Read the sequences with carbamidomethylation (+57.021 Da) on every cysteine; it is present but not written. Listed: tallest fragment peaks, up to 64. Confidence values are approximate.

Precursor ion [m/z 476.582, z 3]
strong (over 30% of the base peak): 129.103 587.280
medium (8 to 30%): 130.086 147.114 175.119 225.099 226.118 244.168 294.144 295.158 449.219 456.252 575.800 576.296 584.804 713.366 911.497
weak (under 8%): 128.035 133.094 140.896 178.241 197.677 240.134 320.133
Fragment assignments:
175.12	y1 +R
587.28	y5
294.14	y5^2+
911.50	y8 +PVK
456.25	y8^2+
584.80	y10^2+ +QE
713.37	b6
575.80	y10-18^2+
576.30	y10-18^2+ 13C
Top candidate: MKQEPVKPEEGR (prob. 90%)
Mods: none | Theoretical neutral mass: 1426.7238 Da | Share of listed intensity explained: 39% | Cleavages seen: 5 of 11 | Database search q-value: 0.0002 | From protein: Transforming protein RhoA (Rhoa, Q9QUI0) | Position in protein: 134-145 | Organism: Mus musculus | Stretches of unproven order: M1-K2, Q3-E4, P5-V6, P8-G11

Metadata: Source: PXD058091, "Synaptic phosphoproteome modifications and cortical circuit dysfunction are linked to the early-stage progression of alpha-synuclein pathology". Organism of origin: Mus musculus. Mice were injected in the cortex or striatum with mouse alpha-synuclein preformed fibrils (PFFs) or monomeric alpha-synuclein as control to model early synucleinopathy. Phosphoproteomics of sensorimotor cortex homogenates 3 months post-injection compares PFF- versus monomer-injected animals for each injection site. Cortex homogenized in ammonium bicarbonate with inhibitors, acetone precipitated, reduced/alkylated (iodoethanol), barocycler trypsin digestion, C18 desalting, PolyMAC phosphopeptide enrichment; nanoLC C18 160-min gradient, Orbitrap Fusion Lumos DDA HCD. The sample: strain: C57; material: sensorimotor cortex homogenate; treatment: alpha-synuclein preformed fibrils; time: 3 months post-injection; extract: phosphopeptide enrichment (PolyMAC). Protein digestion was performed with trypsin. The spectra come from Orbitrap Fusion Lumos, and fragmentation was by HCD.